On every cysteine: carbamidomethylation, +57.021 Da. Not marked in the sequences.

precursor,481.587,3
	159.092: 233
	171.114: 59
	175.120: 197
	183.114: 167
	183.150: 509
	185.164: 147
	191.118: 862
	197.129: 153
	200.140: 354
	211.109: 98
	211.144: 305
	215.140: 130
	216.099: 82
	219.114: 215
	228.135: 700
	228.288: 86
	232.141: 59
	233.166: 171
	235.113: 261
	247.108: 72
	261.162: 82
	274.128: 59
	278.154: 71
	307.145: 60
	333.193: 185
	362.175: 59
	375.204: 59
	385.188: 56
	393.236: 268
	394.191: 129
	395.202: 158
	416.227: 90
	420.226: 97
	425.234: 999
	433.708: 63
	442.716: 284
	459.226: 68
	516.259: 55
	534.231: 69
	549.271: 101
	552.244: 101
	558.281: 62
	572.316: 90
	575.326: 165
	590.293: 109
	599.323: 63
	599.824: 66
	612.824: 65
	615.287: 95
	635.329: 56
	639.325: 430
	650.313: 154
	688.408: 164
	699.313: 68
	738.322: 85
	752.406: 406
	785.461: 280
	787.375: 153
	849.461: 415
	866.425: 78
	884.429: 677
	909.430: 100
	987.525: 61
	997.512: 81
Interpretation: AFLNLPHTSEWK, secure, 99%
Theoretical neutral mass: 1441.7354 Da; Intensity explained: 30%; Bond coverage: 7 of 11; Observed mass: 1441.739 Da; Residues whose order the peaks leave open: A1-F2, L3-N4, S9-E10, W11-K12
Annotation: 333.19 -> y_2 | 549.27 -> y_4 | 650.31 -> y_5 | 787.38 -> y_6 | 394.19 -> y_6²⁺ | 884.43 -> y_7 | 442.72 -> y_7²⁺ | 997.51 -> y_8 | 612.82 -> y_10²⁺ | 219.11 -> b_2 | 385.19 -> y_6-H2O²⁺ | 866.43 -> y_7-H2O | 433.71 -> y_7-H2O²⁺ | 191.12 -> a_2 | 375.20 -> int FLN | 552.24 -> int PHTSE | 738.32 -> int PHTSEW | 159.09 -> imm. W

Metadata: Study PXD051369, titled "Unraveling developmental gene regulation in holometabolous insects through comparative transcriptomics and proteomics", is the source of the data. Taxon: Bombyx mori. Developmental time course of the silkworm Bombyx mori covering egg, larval, pupal and adult stages, profiled by paired proteomics and 3' RNA-seq from the same whole-animal samples. Five pooled replicates per timepoint were measured by label-free single-shot proteomics to characterise stage-specific protein dynamics and compare them with transcripts and with Drosophila melanogaster. Enzyme used for proteolysis: trypsin. Fragment spectra were generated by HCD and measured on Orbitrap Exploris 480.